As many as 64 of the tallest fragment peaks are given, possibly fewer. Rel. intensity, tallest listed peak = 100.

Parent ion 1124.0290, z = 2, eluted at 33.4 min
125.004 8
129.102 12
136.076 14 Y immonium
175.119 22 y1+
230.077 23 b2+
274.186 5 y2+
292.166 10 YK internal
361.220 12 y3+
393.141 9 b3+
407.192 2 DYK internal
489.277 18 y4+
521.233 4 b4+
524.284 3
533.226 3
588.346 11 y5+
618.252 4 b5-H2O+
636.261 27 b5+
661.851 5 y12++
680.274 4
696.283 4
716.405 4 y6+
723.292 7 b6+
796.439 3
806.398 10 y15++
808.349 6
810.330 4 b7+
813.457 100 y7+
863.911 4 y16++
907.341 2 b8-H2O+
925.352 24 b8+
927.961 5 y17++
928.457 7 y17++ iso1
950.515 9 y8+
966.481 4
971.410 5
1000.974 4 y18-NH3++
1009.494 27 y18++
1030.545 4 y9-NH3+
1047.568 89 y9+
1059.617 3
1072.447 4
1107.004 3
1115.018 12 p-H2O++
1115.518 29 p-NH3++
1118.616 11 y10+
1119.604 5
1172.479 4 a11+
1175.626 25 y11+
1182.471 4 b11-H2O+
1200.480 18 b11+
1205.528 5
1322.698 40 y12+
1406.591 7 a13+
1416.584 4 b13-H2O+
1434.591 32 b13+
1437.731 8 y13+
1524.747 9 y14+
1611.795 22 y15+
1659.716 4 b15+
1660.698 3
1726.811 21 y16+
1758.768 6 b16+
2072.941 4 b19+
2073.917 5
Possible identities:
- [Carbamidomethyl]-GDYKDSSDFGAPHPQVQSVR, leaning, 70%
- anything else, doubtful, 30%
Precursor neutral mass: 2246.043 Da

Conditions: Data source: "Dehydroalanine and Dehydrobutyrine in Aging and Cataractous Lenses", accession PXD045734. Sample from Homo sapiens. Sample details: material: lens fiber cells; extract: urea-insoluble fraction; lens region: cortex. The proteins had been digested by trypsin. Acquired on Q Exactive with HCD.